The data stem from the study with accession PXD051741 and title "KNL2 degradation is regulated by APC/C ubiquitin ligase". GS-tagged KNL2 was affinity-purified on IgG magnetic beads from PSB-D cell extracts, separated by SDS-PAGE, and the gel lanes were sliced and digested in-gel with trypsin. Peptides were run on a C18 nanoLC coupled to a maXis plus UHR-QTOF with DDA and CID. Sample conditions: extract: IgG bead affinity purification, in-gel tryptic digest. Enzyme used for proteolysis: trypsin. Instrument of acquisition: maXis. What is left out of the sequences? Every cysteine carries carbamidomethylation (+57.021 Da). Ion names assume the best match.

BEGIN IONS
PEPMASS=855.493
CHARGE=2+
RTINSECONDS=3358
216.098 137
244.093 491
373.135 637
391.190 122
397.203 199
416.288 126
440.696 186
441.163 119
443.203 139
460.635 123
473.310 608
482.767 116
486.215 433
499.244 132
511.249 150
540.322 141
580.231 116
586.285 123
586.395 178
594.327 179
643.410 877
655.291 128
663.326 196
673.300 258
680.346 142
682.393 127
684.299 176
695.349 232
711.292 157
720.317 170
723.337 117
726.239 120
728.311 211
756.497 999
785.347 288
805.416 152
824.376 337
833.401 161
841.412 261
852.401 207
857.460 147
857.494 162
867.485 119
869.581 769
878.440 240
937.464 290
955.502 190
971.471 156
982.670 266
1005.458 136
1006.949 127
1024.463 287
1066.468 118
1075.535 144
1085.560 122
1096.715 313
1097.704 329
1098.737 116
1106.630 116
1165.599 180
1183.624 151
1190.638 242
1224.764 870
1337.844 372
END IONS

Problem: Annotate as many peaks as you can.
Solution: 416.288 (y4+), 473.310 (y5+ +G), 586.395 (y6+ +L), 643.410 (y7+ +G), 756.497 (y8+ +L), 869.581 (y9+ +I), 982.670 (y10+ +L), 1096.715 (y11+ +N), 1224.764 (y12+ +Q), 1337.844 (y13+ +I), 244.093 (b2+ +NE), 373.135 (b3+ +E), 486.215 (b4+ +I), 728.311 (b6+ +QN), 841.412 (b7+ +L), 711.292 (b6-NH3+), 824.376 (b7-NH3+), 937.464 (b8-NH3+), 216.098 (a2+)

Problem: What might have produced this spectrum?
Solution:
1. NEEIQNLILGLGLGVK (0.99)

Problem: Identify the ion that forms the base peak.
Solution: The identity of the m/z 756.497 peak is y8+: the last 8 residues (LGLGLGVK), charge 1+.

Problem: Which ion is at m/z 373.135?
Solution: At m/z 373.135 the ion is b3+, which denotes the first 3 residues (NEE), charge 1+.

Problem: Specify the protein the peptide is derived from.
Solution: DNA gyrase subunit B, mitochondrial (GYRBM, Q94BZ7), residues 559 to 574; the same sequence is also encoded elsewhere (other genes: 7).